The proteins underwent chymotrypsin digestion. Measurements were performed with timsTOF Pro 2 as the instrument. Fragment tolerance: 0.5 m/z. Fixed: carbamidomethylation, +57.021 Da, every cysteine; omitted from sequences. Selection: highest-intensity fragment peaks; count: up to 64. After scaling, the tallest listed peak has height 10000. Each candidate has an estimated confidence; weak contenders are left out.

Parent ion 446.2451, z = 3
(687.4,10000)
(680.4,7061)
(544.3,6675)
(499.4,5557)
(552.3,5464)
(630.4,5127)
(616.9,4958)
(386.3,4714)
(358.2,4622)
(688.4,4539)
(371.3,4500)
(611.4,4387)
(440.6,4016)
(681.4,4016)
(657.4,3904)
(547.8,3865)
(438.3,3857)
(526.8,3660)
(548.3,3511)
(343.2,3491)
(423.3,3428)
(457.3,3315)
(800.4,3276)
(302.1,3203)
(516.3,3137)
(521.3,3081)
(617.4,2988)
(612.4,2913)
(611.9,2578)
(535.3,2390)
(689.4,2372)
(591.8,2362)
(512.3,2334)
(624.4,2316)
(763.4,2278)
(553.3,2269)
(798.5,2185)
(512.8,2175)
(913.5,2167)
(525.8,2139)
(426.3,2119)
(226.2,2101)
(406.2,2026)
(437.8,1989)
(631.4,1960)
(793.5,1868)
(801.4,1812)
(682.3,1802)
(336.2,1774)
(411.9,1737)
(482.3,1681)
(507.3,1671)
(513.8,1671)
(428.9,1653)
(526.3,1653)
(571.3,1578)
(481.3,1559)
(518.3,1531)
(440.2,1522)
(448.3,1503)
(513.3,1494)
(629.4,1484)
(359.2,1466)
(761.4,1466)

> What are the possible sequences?
NKDWIKEKIY
How sure: very strong, 99%
Not ruled out: n/a

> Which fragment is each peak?
680.4	y5
544.3	b4
552.3	y4
358.2	b3
440.6	p-H2O(3+)
681.4	y5 iso1
657.4	b5
547.8	y8(2+)
423.3	y3
611.9	y9(2+)
535.3	y4-NH3
553.3	y4 iso1
512.8	b8-H2O(2+)
226.2	b2-NH3
406.2	y3-NH3
793.5	y6
359.2	b3 iso1

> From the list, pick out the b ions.
b3, b4 and b5.

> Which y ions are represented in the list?
y3, y4, y5, y6, y8 and y9.

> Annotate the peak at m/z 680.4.
That's y5 at m/z 680.4, in other words the last 5 residues (KEKIY), charge 1+.

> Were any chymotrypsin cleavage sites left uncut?
The number of missed sites is 1: after W4.